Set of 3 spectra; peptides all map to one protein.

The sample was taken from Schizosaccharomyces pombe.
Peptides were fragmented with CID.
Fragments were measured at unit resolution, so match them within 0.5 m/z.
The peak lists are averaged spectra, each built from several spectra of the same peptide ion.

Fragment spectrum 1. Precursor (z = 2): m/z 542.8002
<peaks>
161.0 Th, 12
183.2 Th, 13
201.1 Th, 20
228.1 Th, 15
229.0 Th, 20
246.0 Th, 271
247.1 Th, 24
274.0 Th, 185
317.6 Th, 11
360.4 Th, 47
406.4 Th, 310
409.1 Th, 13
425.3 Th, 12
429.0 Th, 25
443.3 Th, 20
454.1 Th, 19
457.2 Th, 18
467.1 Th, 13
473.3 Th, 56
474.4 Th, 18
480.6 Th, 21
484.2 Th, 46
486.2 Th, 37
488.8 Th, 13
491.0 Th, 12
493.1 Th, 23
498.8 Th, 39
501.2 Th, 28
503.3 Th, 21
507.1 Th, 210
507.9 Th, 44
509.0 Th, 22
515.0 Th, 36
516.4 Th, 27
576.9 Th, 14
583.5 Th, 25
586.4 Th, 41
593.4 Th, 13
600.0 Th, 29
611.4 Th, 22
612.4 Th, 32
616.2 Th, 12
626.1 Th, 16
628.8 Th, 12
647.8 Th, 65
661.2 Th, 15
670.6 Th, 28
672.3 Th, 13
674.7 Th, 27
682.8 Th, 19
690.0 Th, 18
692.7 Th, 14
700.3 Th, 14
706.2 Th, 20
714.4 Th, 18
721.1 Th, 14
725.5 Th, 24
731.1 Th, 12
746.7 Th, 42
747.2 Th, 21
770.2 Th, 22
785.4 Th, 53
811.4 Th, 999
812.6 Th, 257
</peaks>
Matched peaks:
* 473.3 = y4
* 586.4 = y5
* 811.4 = y7
* 406.4 = y7++
* 274.0 = b2
* 612.4 = b5
* 725.5 = b6
* 246.0 = y2 or a2
* 474.4 = y4 M+1
* 812.6 = y7 M+1
Sequence: C[Carbamidomethyl]IPQLLNAR
Conf.: 99%

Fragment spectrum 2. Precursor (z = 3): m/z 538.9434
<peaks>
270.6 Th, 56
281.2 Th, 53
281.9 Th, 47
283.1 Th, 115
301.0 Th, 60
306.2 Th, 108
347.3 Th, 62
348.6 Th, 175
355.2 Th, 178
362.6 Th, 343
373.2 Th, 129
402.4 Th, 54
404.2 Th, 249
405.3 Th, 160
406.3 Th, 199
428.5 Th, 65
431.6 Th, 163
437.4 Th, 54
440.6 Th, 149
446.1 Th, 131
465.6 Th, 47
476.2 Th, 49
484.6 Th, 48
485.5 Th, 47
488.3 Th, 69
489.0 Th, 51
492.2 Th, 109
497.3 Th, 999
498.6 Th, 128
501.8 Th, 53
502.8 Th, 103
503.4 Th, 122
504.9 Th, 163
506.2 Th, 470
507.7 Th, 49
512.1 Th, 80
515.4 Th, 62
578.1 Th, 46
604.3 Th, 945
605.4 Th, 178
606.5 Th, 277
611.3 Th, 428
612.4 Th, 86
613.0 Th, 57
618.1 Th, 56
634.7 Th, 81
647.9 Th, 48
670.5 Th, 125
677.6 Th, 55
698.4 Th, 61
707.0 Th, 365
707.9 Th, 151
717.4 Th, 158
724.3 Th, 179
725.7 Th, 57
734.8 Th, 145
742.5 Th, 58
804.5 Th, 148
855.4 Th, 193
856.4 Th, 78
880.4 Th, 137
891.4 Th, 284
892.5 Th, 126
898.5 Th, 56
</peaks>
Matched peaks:
* 347.3 = y3
* 404.2 = y4
* 604.3 = y6
* 717.4 = y7
* 804.5 = y8
* 891.4 = y9
* 446.1 = y9++
* 502.8 = y10++
* 270.6 = b5++
* 611.3 = b6
* 306.2 = b6++
* 724.3 = b7
* 362.6 = b7++
* 406.3 = b8++
* 898.5 = b9
* 506.2 = b10++
* 606.5 = b12++
* 634.7 = b13++
* 670.5 = b14++
* 734.8 = b15++
* 880.4 = b9-H2O
* 497.3 = b10-H2O++
* 605.4 = y6 M+1
* 612.4 = b6 M+1
* 892.5 = y9 M+1
Sequence: HAALM[Oxidation]AISSIAEGAEK
Conf.: 99%

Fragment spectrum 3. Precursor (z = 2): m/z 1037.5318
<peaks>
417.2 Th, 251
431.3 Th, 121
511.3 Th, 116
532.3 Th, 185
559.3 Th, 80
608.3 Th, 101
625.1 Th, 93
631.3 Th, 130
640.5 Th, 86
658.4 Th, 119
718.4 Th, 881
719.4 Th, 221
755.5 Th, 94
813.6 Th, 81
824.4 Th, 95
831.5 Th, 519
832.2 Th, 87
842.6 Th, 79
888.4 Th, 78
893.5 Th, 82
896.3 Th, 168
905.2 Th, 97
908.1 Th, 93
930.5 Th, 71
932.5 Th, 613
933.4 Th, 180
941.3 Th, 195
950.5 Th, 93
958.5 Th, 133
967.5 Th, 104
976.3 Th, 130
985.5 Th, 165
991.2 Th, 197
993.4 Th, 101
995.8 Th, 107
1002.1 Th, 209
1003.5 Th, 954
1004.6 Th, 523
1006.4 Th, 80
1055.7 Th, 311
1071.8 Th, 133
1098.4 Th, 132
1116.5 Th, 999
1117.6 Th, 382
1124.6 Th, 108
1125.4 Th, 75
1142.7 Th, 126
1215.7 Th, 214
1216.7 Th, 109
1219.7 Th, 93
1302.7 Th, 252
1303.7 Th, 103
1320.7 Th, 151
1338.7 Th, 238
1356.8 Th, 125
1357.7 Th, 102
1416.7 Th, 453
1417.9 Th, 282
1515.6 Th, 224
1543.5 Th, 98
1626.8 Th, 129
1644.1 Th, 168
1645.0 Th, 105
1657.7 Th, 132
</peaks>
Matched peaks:
* 417.2 = y3
* 532.3 = y4
* 631.3 = y5
* 718.4 = y6
* 831.5 = y7
* 932.5 = y8
* 1003.5 = y9
* 1116.5 = y10
* 1215.7 = y11
* 608.3 = y11++
* 1302.7 = y12
* 1416.7 = y13
* 431.3 = b4
* 559.3 = b5
* 658.4 = b6
* 958.5 = b9
* 1142.7 = b11
* 1356.8 = b13
* 985.5 = y9-H2O
* 842.6 = b8-NH3
* 1124.6 = b11-H2O
* 1338.7 = b13-H2O
* 930.5 = a9
* 719.4 = y6 M+1
* 933.4 = y8 M+1
* 1004.6 = y9 M+1
* 1117.6 = y10 M+1
* 1125.4 = b11-H2O M+1
* 1216.7 = y11 M+1
* 1303.7 = y12 M+1
* 1357.7 = b13 M+1
Sequence: FPADQVNSVIATLSVDNQR
Conf.: 99%

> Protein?
Importin subunit beta-3 (sal3, O74476).

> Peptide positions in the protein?
HAALMAISSIAEGAEK (389-404), CIPQLLNAR (729-737), FPADQVNSVIATLSVDNQR (1071-1089).

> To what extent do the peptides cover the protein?
Sequence coverage: 44/1095 residues, 4%.